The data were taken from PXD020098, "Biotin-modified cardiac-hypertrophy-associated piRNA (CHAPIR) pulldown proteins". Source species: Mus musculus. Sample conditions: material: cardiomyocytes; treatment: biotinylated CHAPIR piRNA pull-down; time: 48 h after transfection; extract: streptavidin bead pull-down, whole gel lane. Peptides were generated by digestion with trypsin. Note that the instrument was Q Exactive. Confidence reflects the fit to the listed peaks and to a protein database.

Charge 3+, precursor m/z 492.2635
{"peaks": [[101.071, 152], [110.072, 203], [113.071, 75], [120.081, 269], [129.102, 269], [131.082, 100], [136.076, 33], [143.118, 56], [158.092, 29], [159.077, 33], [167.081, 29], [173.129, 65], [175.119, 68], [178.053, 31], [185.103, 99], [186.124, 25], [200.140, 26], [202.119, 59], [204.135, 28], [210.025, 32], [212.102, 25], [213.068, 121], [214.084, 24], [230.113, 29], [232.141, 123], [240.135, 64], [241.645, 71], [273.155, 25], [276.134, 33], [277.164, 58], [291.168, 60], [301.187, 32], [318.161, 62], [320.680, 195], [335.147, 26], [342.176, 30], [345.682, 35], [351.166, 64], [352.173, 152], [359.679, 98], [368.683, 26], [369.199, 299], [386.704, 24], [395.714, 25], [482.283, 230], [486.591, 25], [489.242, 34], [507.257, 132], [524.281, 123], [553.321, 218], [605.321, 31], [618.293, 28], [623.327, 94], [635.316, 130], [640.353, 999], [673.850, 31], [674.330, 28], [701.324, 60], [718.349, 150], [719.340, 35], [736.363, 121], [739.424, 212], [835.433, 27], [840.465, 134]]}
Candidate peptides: {"KGSSFQTVSALH(cam)R": "moderate, 75%"}
Measured neutral mass: 1473.769 Da
Peak assignments:
175.12	y1
369.20	y2
185.10	y2(2+)
482.28	y3
241.65	y3(2+)
553.32	y4
277.16	y4(2+)
640.35	y5
320.68	y5(2+)
739.42	y6
840.47	y7
673.85	y12(2+)
186.12	b2
273.16	b3
507.26	b5
635.32	b6
318.16	b6(2+)
736.36	b7
368.68	b7(2+)
835.43	b8
158.09	y1-NH3
352.17	y2-NH3
623.33	y5-NH3
342.18	b4-H2O
489.24	b5-H2O
618.29	b6-NH3
718.35	b7-H2O
719.34	b7-NH3
359.68	b7-H2O(2+)
486.59	prec-NH3(3+)
131.08	int SA-CO
159.08	int SA
202.12	int QT-CO
212.10	int QT-H2O
230.11	int QT
276.13	int FQ
101.07	Imm-Q
110.07	Imm-H
120.08	Imm-F